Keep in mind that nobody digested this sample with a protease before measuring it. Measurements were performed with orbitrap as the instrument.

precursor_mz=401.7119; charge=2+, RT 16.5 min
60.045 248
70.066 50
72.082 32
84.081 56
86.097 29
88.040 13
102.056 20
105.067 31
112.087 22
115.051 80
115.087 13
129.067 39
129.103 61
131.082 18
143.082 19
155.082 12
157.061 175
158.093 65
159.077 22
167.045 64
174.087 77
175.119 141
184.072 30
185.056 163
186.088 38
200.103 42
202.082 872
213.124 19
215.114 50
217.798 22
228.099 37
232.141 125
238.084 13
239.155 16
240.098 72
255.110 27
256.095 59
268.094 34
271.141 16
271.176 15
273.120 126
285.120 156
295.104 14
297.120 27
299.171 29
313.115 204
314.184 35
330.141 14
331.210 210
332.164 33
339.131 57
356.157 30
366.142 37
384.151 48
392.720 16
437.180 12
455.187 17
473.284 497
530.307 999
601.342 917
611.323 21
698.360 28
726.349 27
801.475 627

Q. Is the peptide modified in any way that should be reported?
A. No modification to report.

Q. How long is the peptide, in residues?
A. 9 amino acid residues.

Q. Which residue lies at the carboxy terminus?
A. Arginine, i.e. R.

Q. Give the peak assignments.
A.
ion	m/z
y1+	175.119
y2+	232.141
y3+	331.210
y5+	473.284
y6+	530.307
y7+	601.342
b2+	202.082
b3+	273.120
b4+	330.141
y1-NH3+	158.093
y2-NH3+	215.114
y3-NH3+	314.184
y8-NH3+	698.360
b2-H2O+	184.072
b2-NH3+	185.056
b3-H2O+	255.110
b3-NH3+	256.095
b4-NH3+	313.115
b5-NH3+	384.151
b6-NH3+	455.187
a1+	60.045
a2+	174.087
internal AA-CO	115.087
internal AG	129.067
internal AA	143.082
internal NA	186.088
internal AGA	200.103
internal AGAA	271.141
internal GAAV	299.171
imm. V	72.082
imm. R-NH3	112.087

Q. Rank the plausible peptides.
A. SNAGAAVGR (confidence 99%)

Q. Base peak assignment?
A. The ion y6+ gives the peak at m/z 530.307; it corresponds to the last 6 residues (GAAVGR), charge 1+.

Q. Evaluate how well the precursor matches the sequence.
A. The calculated m/z comes out at 401.7119, for an error of -0.1 ppm.

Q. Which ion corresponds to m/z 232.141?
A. You are looking at y2+ at m/z 232.141, which corresponds to the last 2 residues (GR), charge 1+.